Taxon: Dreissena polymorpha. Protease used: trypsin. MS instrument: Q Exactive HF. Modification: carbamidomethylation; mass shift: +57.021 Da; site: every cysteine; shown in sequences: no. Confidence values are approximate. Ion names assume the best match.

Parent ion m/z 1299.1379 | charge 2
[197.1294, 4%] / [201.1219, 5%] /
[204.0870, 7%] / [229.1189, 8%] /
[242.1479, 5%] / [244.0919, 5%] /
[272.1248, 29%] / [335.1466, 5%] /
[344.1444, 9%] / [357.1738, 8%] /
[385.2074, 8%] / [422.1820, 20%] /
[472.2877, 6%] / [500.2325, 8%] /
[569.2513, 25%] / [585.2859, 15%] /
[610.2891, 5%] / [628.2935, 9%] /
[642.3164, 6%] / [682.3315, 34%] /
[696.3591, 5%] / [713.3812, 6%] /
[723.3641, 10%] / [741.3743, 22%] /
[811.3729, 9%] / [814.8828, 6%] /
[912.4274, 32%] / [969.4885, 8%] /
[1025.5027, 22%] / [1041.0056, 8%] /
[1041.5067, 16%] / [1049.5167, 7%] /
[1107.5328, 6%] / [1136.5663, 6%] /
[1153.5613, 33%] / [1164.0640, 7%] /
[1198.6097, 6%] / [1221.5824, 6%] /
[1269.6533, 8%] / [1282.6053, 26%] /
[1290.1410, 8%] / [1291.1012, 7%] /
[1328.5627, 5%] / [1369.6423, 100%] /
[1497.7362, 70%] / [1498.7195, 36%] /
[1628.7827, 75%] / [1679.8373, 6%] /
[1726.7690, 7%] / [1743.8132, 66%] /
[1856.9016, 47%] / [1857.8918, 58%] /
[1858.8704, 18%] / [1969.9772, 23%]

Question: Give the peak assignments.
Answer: 1369.6423 y11 | 1628.7827 y13 | 1497.7362 y12 | 1743.8132 y14 | 1857.8918 y15 isotope | 1856.9016 y15 | 682.3315 y5 | 1153.5613 y9 | 912.4274 y7 | 272.1248 b3 | 1282.6053 y10 | 569.2513 y4 | 1969.9772 y16 | 1025.5027 y8 | 741.3743 b7 | 422.1820 y3 | 1041.5067 y17-NH3^2+ isotope | 723.3641 b7-H2O | 628.2935 b6 | 811.3729 y6 | 344.1444 internal DLD | 357.1738 internal LDQ | 1290.1410 p-H2O^2+ | 969.4885 b9 | 500.2325 b5 | 229.1189 internal DL | 385.2074 b4 | 1041.0056 y17-NH3^2+ | 1049.5167 y17^2+ | 1726.7690 y14-NH3 | 814.8828 y13^2+ | 713.3812 a7 | 244.0919 internal DQ | 610.2891 b6-H2O | 242.1479 internal QL | 201.1219 internal DL-CO | 335.1466 y2

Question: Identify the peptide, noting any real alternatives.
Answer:
1) GVDLDQLLDMKSEQLTELFSCR | 99%

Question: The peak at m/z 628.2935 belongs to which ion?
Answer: It is b6 at m/z 628.2935: the first 6 residues (GVDLDQ), charge 1+.